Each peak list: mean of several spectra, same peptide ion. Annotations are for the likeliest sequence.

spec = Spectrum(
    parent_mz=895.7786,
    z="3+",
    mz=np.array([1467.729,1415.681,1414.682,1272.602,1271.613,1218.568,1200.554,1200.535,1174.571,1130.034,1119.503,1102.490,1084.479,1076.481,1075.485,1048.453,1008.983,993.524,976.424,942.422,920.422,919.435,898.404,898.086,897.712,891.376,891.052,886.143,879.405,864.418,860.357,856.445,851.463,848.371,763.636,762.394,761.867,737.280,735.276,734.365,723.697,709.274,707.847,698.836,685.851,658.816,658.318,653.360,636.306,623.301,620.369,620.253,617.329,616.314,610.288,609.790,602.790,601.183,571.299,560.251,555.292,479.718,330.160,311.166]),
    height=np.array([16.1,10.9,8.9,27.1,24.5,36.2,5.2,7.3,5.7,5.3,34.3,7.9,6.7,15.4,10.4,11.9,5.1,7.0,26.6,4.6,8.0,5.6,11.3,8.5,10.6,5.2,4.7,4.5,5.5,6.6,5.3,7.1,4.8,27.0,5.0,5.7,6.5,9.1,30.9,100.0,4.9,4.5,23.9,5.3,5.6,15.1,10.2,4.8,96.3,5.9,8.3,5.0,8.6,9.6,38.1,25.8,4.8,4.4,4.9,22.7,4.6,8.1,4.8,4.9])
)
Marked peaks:
620.253,y5
735.276,y6 +D
848.371,y7 +I
976.424,y8 +Q
1075.485,y9 +V
1174.571,y10 +V
1271.613,y11 +P
636.306,y11++
685.851,y12++ +V
1467.729,y13 +P
734.365,y13++
616.314,b7
919.435,b10 +TSD
1048.453,b11 +E
1119.503,b12 +A
1218.568,b13 +V
1414.682,b15 +PV
479.718,y8-H2O++
1200.554,b13-H2O
620.369,int PVPVVQ
1272.602,y11 iso1
1415.681,b15 iso1
Best match: VLGASSTTSDEAVPVPVVQIDQDSDR
ID confidence: 0.99
Modified residues: none
Backbone bonds with an ion: 13 of 25
Order not fixed by the main ion series: V1-T7, T8-D10, Q22-R26

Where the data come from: Material from Zea mays was analysed. The fragments were produced by CID.